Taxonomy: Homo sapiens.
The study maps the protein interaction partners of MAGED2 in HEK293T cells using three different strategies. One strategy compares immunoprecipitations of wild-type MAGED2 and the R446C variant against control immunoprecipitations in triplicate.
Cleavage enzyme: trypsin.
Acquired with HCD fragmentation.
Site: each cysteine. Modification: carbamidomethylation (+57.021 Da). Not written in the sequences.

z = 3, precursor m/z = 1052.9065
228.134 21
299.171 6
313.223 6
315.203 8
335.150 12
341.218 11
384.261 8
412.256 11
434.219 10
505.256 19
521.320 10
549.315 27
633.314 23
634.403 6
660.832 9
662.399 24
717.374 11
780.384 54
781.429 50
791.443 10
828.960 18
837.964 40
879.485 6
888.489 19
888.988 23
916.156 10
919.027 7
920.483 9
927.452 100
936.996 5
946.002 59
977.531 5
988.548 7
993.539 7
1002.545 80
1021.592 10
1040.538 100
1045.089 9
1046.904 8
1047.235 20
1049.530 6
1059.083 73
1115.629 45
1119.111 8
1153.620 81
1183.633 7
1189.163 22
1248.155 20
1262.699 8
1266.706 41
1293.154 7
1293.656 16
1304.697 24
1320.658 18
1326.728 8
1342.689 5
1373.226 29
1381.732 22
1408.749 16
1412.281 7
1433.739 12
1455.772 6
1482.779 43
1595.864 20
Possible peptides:
1. AGVLAHLEEERDLKITDIIIFFQAVCR: firm, 99%
Formula: C142H230N38O41S
Calculated mass: 3155.6801 Da
Bond coverage: 22 of 26
Protein's organism: Homo sapiens
Peak identities:
335.150,y2
434.219,y3
505.256,y4
633.314,y5
780.384,y6
927.452,y7
1040.538,y8
1153.620,y9
1266.706,y10
1381.732,y11
1482.779,y12
1595.864,y13
919.027,y15++
1119.111,y18++
1183.633,y19++
1248.155,y20++
1304.697,y21++
1373.226,y22++
1408.749,y23++
228.134,b3
341.218,b4
412.256,b5
549.315,b6
662.399,b7
791.443,b8
920.483,b9
1049.530,b10
1320.658,b12
660.832,b12++
1433.739,b13
717.374,b13++
781.429,b14++
837.964,b15++
888.489,b16++
946.002,b17++
1002.545,b18++
1059.083,b19++
1115.629,b20++
1189.163,b21++
1262.699,b22++
1326.728,b23++
828.960,b15-H2O++
879.485,b16-H2O++
936.996,b17-H2O++
993.539,b18-H2O++
313.223,a4
384.261,a5
521.320,a6
634.403,a7
1046.904,precursor-H2O+++
1047.235,precursor-NH3+++
299.171,int QAV
888.988,b16++ M+1